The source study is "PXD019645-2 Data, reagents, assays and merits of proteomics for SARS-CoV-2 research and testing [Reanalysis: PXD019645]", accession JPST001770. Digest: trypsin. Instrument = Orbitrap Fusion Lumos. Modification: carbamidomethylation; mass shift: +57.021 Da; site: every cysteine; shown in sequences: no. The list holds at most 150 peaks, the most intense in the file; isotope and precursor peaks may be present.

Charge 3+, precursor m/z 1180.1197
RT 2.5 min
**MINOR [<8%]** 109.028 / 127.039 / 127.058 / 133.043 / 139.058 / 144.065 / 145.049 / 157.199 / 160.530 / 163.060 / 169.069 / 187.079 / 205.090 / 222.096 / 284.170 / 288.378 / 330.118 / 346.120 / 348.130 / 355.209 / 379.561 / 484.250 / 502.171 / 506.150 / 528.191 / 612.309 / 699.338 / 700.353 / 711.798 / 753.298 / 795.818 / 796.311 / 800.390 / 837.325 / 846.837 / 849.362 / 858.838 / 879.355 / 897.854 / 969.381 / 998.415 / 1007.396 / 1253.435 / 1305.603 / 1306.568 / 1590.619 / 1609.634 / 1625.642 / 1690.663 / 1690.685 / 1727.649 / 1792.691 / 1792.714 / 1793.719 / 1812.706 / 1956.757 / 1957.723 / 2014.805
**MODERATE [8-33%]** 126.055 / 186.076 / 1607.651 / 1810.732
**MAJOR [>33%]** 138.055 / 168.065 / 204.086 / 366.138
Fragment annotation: immonium C(cam) at 133.043 | oxonium HexNAc fragment at 138.055 | oxonium HexNAc fragment iso1 at 139.058 | oxonium HexNAc fragment at 144.065 | oxonium HexNAc-2H2O at 168.065 | oxonium HexNAc-2H2O iso1 at 169.069 | oxonium HexNAc-H2O at 186.076 | oxonium HexNAc-H2O iso1 at 187.079 | oxonium HexNAc at 204.086 | oxonium HexNAc iso1 at 205.090 | y2 at 284.170 | b3 at 346.120 | y3 at 355.209 | oxonium HexHexNAc at 366.138 | y4 at 484.250 | oxonium Hex2HexNAc at 528.191 | y6 at 699.338 | y7 at 800.390 | Y2^2 at 1007.396 | Y0 at 1607.651 | Y1 at 1810.732
Sequences that fit:
1. NACCSTNTSQEAHK plus an N-glycan near 1931 Da; its composition is open (0.90)